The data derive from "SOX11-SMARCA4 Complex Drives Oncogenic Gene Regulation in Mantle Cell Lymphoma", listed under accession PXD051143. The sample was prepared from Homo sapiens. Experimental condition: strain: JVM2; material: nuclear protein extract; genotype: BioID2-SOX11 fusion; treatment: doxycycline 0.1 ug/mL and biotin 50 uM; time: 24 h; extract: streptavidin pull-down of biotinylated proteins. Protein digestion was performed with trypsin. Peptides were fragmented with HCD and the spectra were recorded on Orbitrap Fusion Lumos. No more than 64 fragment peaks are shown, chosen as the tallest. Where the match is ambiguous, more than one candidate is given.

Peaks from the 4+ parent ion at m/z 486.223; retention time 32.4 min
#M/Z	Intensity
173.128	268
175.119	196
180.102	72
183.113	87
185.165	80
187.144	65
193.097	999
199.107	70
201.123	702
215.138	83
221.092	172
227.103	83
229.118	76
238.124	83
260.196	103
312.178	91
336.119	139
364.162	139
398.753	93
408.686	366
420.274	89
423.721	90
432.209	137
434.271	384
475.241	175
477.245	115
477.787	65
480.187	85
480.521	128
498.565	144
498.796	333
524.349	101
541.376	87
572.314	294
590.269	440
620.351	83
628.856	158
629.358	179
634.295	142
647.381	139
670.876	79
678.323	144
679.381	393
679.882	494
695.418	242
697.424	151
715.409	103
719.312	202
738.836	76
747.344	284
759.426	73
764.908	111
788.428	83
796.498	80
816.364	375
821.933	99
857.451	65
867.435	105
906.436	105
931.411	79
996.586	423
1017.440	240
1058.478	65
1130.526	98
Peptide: GYDLPEHISNPEDYHR, 99%
PTMs: none
Intensity explained: 40%
Cleavages seen: 12 of 15
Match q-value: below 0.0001
From protein: Interferon regulatory factor 4 (IRF4, Q15306)
Protein positions: 427-442
Taxon: Homo sapiens
What each peak is:
175.12: y1
193.10: a2
221.09: b2
238.12: y3^2
312.18: y2
336.12: b3
364.16: int PEH
408.69: y6^2
475.24: y3
477.25: int LPEH
498.57: y12^3
590.27: y4
634.30: y10^2
678.32: int PEHISN
719.31: y5
738.84: y12-17^2
747.34: y12^2
816.36: y6
1017.44: y8
1130.53: y9